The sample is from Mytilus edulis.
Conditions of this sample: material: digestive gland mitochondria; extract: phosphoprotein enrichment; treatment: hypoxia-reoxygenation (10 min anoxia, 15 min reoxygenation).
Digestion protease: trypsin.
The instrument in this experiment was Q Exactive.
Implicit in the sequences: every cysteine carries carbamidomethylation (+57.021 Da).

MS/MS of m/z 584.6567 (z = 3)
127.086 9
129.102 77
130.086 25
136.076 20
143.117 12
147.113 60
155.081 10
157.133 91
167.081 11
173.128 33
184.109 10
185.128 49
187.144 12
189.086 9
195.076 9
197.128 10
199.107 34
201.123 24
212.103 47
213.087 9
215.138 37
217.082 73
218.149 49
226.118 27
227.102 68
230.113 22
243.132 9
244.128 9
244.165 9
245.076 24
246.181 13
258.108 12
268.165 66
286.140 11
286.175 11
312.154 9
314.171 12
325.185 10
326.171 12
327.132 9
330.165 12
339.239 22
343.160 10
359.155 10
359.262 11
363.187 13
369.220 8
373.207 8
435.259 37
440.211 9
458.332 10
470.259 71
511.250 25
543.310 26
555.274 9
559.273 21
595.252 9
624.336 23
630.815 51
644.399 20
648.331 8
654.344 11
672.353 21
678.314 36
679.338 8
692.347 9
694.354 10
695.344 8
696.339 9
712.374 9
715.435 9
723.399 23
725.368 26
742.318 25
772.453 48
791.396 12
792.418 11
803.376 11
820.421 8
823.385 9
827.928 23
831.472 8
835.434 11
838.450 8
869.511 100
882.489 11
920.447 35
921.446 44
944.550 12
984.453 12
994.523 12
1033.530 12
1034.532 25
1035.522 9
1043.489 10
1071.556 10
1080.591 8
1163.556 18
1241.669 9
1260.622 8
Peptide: ITQESLPNPGAGEVLVK [confident]
PTMs: none; Elemental formula: C77H130N20O26; Calculated monoisotopic mass: 1750.9465 Da; Mass error: +1.0 ppm; Share of listed intensity explained: 30%; Bond coverage: 11 of 16; Protein match: PTGR3 (MEDL_757, A0A8S3PQQ4); Precursor neutral mass: 1750.948 Da
Peaks accounted for:
y1 +K	147.113
y2 +V	246.181
y3 +L	359.262
y4 +V	458.332
y6 +GE	644.399
y7 +A	715.435
y8 +G	772.453
y9 +P	869.511
y9^2+	435.259
y11 +PN	1080.591
b2 +IT	215.138
b5 +QES	559.273
b6 +L	672.353
y1-H2O	129.102
y1-NH3	130.086
b2-H2O	197.128
b3-H2O	325.185
b3-NH3	326.171
b6-H2O	654.344
a2	187.144
int PGA	226.118
int AGE	258.108
int GEV	286.140
int ESL-H2O	312.154
int ESL	330.165
int TQE	359.155
int PGAGEV	511.250